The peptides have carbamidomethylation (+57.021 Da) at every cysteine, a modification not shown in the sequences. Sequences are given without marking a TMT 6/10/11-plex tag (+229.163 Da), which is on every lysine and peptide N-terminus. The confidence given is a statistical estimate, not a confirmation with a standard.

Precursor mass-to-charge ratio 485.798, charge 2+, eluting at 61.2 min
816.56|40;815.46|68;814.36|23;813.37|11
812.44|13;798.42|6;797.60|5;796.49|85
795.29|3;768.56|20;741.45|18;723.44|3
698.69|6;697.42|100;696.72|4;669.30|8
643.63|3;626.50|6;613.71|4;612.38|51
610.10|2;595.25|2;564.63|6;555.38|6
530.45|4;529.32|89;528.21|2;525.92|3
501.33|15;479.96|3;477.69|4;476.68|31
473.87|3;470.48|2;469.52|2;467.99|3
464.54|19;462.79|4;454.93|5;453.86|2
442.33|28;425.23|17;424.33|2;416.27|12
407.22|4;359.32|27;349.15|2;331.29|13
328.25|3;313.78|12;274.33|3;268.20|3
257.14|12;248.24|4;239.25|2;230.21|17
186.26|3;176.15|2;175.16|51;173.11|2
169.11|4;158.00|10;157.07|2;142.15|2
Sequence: DPLAAVR
Match probability: 0.80
Next best: PDLAAVR (0.05); EGIPLGR (0.05)
Measured neutral mass: 969.581 Da
What each peak is (first sequence): b5 at 697.42, y5 at 529.32, b6 at 796.49, y1 at 175.16, precursor-H2O++ at 476.68, b2 at 442.33, b2-NH3 at 425.23, y2-NH3 at 257.14, y6++ at 313.78, y4 at 416.27, y1-NH3 at 158.00, b3 at 555.38, b6 isotope at 797.60, y5 isotope at 530.45, y3-NH3 at 328.25, y2 at 274.33, b2-H2O at 424.33, y1-H2O at 157.07

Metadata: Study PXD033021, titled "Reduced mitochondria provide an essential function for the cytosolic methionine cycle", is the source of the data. Sample organism: Paratrimastix pyriformis. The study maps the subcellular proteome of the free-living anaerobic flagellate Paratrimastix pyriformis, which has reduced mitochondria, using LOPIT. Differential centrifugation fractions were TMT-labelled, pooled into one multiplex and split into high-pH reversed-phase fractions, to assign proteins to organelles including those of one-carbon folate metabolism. The sample: material: cells; tmt channels: differential centrifugation subcellular fractions (LOPIT). The enzyme used for digestion was trypsin. The instrument in this experiment was Orbitrap Fusion; ions were fragmented by CID. MS2 resolution: low (0.5 m/z tolerance).